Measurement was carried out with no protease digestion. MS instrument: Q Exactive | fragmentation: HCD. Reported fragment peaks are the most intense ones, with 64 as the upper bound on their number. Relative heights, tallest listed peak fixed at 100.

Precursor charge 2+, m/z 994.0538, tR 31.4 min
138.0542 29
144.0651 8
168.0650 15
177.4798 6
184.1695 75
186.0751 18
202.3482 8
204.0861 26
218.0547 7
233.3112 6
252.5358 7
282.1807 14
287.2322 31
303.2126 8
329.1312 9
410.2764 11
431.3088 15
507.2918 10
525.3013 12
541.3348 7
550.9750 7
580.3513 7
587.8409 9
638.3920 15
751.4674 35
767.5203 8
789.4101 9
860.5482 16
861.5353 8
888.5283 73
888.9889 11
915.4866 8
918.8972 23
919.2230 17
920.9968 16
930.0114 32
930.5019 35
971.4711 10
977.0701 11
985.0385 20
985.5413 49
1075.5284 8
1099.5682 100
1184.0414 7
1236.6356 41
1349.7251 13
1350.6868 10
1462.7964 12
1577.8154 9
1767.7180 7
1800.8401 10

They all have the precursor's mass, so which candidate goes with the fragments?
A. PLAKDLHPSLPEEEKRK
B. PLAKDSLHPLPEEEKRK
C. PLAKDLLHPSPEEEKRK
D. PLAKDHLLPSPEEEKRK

C (PLAKDLLHPSPEEEKRK). b and y ions matched to peaks: 13 for A, 11 for B, 17 for C and 13 for D.

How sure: very high, 99%
Fragment matches:
1099.5682 → y9+
888.5283 → b8+
985.5413 → precursor-NH3++
1236.6356 → y10+
751.4674 → b7+
985.0385 → precursor-H2O++
920.9968 → b16++
431.3088 → y3+
638.3920 → b6+
282.1807 → b3+
1349.7251 → y11+
525.3013 → b5+
1462.7964 → y12+
888.9889 → y15++
410.2764 → b4+
507.2918 → b5-H2O+
1577.8154 → y13+
789.4101 → y13++
915.4866 → y7+
303.2126 → y2+